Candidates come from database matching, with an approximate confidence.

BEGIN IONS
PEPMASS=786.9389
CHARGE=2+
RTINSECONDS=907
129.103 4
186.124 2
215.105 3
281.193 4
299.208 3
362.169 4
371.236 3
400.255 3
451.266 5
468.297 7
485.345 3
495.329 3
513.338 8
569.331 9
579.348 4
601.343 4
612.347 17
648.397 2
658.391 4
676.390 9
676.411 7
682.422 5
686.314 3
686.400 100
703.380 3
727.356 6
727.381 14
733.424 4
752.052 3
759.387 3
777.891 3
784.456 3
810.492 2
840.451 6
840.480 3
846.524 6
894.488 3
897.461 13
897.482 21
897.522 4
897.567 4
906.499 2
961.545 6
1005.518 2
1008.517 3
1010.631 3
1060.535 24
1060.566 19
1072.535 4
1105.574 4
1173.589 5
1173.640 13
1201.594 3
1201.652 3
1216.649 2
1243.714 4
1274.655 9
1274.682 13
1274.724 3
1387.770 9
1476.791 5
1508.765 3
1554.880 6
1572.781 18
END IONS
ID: GKLTLYGIDGSPPVR, probability 99%
PTMs: none; Formula: C71H117N19O21; Calculated mass: 1571.8671 Da; Mass error: -2.5 ppm; Intensity explained: 39%; Protein: FI01423p (GstE3, A1ZB68); Residues: 2-16; Species: Drosophila melanogaster; Residues the ladder does not order: G1-K2, G10-S11, P13-R15
Annotation: 186.124 b2, 281.193 b3-H2O, 299.208 b3, 371.236 y3, 400.255 b4, 451.266 y4-NH3, 468.297 y4, 485.345 a5, 495.329 b5-H2O, 513.338 b5, 612.347 y6, 658.391 b6-H2O, 676.411 b6, 727.381 y7, 733.424 b7, 840.451 y8, 846.524 b8, 897.482 y9, 961.545 b9, 1060.535 y10, 1105.574 b11, 1173.640 y11, 1274.682 y12, 1387.770 y13

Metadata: Proteins were subjected to digestion with trypsin. MS used: Q Exactive HF.